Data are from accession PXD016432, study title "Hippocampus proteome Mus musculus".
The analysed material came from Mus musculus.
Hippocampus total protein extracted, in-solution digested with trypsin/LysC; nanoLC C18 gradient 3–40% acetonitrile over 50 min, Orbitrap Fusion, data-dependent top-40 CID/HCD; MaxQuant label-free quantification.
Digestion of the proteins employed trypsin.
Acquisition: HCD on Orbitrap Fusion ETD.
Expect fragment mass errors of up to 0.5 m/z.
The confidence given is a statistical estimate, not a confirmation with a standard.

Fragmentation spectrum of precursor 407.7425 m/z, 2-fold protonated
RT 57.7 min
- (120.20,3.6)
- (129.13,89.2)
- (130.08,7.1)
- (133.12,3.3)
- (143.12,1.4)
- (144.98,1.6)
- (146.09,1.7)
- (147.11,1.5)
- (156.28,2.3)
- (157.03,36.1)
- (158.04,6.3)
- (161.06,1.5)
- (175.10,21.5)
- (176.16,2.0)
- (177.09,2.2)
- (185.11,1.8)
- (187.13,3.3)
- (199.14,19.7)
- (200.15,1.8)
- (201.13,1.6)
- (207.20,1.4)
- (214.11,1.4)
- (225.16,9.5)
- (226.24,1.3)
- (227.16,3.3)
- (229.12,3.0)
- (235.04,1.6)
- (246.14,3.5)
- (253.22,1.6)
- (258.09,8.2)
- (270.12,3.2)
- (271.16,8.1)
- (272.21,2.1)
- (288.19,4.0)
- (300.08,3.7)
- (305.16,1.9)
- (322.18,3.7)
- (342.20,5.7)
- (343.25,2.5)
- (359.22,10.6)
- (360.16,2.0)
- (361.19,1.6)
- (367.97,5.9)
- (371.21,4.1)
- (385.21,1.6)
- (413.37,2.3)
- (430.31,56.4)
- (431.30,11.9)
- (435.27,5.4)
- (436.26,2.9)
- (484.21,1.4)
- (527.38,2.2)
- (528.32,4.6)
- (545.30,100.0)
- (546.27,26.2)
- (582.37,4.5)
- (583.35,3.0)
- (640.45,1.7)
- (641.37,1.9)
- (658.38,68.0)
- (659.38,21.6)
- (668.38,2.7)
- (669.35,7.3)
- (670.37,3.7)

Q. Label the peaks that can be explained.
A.
- y1+, 175.10
- y2+, 288.19
- y3+, 359.22
- y4+, 430.31
- y5+, 545.30
- y6+, 658.38
- b1+, 157.03
- b2+, 270.12
- y2-NH3+, 271.16
- y3-NH3+, 342.20
- y5-NH3+, 528.32
- a1+, 129.13
- y3+ isotope, 360.16
- y4+ isotope, 431.30
- y5+ isotope, 546.27
- y6+ isotope, 659.38

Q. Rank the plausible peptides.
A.
* (+43.01)-IIDAALR: 0.85
* something unlisted: 0.15